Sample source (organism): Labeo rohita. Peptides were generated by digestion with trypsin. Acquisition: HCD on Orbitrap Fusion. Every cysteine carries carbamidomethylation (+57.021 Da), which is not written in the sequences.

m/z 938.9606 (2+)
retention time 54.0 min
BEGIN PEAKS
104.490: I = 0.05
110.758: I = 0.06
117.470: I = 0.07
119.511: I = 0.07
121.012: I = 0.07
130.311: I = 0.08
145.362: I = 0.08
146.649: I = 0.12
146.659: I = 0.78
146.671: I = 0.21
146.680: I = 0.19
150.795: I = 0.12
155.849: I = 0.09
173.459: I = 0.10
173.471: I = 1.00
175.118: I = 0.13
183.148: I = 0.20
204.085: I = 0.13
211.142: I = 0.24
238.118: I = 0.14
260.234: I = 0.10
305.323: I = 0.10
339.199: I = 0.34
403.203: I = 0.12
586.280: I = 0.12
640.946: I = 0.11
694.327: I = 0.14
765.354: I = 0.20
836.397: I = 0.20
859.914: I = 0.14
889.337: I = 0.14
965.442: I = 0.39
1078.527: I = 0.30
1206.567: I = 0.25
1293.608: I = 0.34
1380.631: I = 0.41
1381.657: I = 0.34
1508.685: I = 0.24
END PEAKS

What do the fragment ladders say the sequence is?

The 2+ precursor at m/z 938.9606 corresponds to a neutral mass of 1875.907 Da.

y series from the C-terminal end, starting value H2O + H+ (19.018):
y1 175.118: +156.100 = R
y3 403.203: +228.085 = a gap (could be M + P, or N + N, in either order)
y5 694.327: +291.124 = a gap (could be Q + Y, in either order)
y6 765.354: +71.027 = A
y7 836.397: +71.043 = A
y8 965.442: +129.045 = E
y9 1078.527: +113.085 = L/I
y10 1206.567: +128.040 = Q
y11 1293.608: +87.041 = S
y12 1380.631: +87.023 = S
y13 1508.685: +128.054 = Q
Delta (MH+ - last y): 368.23 = an unread stretch

So far the sequence reads {368.23}QSSQLEAA{291.124}{228.085}R, with masses in place of the unread parts. Mass does not tell L from I, so L stands for either.

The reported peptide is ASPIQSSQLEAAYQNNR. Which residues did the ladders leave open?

Gap 368.23 -> ASPI (368.206)
Gap 291.124 -> YQ (291.122)
Gap 228.085 -> NN (228.086)
The whole peptide comes to 1875.908 Da, against 1875.907 measured.

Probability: 0.99
Ion assignments: y1 175.118 | y3 403.203 | y5 694.327 | y6 765.354 | y7 836.397 | y8 965.442 | y9 1078.527 | y10 1206.567 | y11 1293.608 | y12 1380.631 | y13 1508.685 | y15(2+) 859.914 | b3-18 238.118 | int. PIQ 339.199